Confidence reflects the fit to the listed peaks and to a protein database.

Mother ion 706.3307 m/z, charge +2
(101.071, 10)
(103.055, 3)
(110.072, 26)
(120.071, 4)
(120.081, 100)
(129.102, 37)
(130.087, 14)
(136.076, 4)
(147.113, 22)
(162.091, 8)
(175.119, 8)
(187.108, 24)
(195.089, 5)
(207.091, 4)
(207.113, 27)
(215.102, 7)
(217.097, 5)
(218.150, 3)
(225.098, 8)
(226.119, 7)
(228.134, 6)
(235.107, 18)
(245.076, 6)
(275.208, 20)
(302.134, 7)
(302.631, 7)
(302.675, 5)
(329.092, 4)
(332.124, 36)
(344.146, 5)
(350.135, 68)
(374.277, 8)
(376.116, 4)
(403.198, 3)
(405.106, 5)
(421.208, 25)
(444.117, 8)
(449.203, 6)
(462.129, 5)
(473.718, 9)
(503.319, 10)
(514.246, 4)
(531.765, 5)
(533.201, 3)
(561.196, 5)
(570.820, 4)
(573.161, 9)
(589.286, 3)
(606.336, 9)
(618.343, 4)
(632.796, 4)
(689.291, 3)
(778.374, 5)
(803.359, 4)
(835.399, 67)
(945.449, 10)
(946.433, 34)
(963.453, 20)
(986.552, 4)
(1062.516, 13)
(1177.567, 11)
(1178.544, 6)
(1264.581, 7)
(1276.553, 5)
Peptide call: FSDVQGC[Carbamidomethyl]DEVKK
ID confidence: 0.99
Lower-ranked matches: -
Elemental formula: C59H94N16O22S | Precursor error: +1.4 ppm | Explained intensity: 78% | From protein: ATP dependent zinc metalloprotease YME1 (EmuJ_000847400, A0A068YC81) | Organism: Echinococcus multilocularis | Neutral mass: 1410.647 Da | Order not fixed by the main ion series: none
Explained peaks:
y1	147.113
y2	275.208
y3	374.277
y4	503.319
y5	618.343
y6	778.374
y7	835.399
y8	963.453
y9	1062.516
y9(2+)	531.765
y10(2+)	589.286
y11	1264.581
y11(2+)	632.796
b2	235.107
b3	350.135
b4	449.203
y1-18	129.102
y1-17	130.087
y8-18	945.449
y8-17	946.433
y8-17(2+)	473.718
b2-18	217.097
b3-18	332.124
a2	207.113
a4	421.208
int. DV-28	187.108
int. DV	215.102
int. VQ	228.134
int. DE	245.076
int. SDV	302.134
int. DEV	344.146
int. C[Carbamidomethyl]DE	405.106
int. GC[Carbamidomethyl]DE	462.129
imm. Q	101.071
imm. F	120.081

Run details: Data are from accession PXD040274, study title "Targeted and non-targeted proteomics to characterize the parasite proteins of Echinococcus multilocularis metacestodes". organism=Echinococcus multilocularis. Vesicle tissue lysed in 8 M urea, reduced, alkylated, short SDS-PAGE, lane cut into five slices, in-gel trypsin digestion; nanoLC C18 40-min gradient on Q Exactive, data-dependent top-10 label-free acquisition. The sample: material: metacestode vesicle tissue; method: nanoLC C18, Q Exactive, data-dependent label-free. Enzyme: trypsin. The spectra were recorded with HCD fragmentation.